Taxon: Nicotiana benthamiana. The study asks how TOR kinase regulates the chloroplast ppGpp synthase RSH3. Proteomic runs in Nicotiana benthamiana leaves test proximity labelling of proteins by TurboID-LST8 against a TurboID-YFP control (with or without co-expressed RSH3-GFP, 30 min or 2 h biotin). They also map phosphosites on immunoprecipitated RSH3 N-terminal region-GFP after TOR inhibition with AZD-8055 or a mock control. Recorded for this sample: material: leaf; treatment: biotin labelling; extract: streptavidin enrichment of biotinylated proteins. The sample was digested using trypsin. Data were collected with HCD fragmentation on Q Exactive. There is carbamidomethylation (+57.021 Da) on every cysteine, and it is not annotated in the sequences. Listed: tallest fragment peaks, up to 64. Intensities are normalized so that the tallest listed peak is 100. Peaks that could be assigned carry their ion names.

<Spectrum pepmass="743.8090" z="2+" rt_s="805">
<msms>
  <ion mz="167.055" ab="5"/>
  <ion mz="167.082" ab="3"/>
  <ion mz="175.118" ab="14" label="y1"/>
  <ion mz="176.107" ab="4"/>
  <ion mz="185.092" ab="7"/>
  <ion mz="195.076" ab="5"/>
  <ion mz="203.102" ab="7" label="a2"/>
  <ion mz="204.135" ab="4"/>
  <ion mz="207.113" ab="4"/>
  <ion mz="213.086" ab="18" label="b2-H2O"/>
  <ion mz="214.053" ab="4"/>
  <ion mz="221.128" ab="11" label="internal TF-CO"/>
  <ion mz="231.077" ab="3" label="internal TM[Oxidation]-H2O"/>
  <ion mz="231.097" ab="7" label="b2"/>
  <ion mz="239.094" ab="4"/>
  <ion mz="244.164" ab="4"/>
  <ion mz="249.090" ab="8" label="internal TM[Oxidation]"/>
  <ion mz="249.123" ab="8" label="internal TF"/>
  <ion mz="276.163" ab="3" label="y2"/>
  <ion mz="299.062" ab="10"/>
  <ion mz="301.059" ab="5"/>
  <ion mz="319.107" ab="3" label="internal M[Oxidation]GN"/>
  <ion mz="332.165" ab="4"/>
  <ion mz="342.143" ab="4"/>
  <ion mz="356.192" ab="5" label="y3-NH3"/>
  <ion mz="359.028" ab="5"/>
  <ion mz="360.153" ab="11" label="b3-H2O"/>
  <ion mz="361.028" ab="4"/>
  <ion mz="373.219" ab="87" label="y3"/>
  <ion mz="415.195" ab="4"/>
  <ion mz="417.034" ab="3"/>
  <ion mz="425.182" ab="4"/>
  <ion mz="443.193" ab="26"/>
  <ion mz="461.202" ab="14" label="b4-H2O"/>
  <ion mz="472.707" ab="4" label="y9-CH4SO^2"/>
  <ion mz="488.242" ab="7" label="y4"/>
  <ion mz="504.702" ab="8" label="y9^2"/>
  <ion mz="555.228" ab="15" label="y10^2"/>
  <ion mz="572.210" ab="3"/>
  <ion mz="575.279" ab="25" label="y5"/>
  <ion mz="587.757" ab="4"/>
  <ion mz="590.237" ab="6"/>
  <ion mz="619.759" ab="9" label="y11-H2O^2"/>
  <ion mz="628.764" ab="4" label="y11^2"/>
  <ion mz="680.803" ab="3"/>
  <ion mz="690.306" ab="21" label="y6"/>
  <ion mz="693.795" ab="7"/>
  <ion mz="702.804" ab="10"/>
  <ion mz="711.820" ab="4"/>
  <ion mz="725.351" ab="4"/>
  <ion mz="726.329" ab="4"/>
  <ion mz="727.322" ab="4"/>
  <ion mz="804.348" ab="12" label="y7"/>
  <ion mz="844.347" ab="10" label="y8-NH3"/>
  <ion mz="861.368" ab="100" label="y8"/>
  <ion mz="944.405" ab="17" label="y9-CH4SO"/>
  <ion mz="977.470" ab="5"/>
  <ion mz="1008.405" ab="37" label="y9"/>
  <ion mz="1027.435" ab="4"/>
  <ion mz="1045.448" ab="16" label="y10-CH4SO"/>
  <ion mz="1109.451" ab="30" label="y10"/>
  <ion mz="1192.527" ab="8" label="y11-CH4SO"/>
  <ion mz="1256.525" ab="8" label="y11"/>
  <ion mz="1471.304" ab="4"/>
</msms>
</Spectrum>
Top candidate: ETFTM[Oxidation]GNDSDPTR - 0.99
Mods: oxidation on M5; Elemental formula: C59H91N17O26S; Matched intensity: 75%; Cleavages seen: 11 of 12; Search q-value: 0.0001; Stretches of unproven order: E1-T2